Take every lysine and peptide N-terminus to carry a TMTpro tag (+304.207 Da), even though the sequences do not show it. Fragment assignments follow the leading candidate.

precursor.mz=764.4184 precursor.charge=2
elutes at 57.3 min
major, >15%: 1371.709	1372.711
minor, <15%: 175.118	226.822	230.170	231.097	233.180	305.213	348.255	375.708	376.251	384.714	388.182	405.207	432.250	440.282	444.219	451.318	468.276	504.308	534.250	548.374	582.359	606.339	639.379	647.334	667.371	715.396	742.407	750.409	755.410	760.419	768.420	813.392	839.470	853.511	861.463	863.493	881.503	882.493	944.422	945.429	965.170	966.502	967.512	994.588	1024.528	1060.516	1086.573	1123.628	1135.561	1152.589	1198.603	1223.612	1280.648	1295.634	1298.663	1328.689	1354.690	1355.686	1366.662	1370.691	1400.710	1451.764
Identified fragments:
175.118,y1
305.213,intact tag
348.255,a1
376.251,b1
388.182,y3-17
405.207,y3
504.308,b2
534.250,y4
639.379,a3
647.334,y5
667.371,b3
742.407,y6-18
750.409,b4-18
755.410,p-18^2
760.419,y6
768.420,b4
853.511,a5
861.463,y7
863.493,b5-18
881.503,b5
994.588,b6
1024.528,y8
1123.628,b7
1135.561,y9-17
1152.589,y9
Likeliest peptide: AQYTLIETER
Conf.: 99%
PTMs: only the fixed ones
Monoisotopic mass: 1526.8265 Da
Error: -2.8 ppm
Share of listed intensity explained: 26%
Bond coverage: 8 of 9
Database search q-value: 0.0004
From protein: Uncharacterized protein (Bd0401, Q6MQQ9)
Residues: 484-493
Protein's organism: Bdellovibrio bacteriovorus

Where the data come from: The sample is from Bdellovibrio bacteriovorus HD100. Sample conditions: strain: HD100 and K-12 MG1655; material: cell pellet; genotype: wild type; medium: Ca/HEPES buffer. The proteins were cleaved with trypsin. Acquired on Orbitrap Fusion Lumos.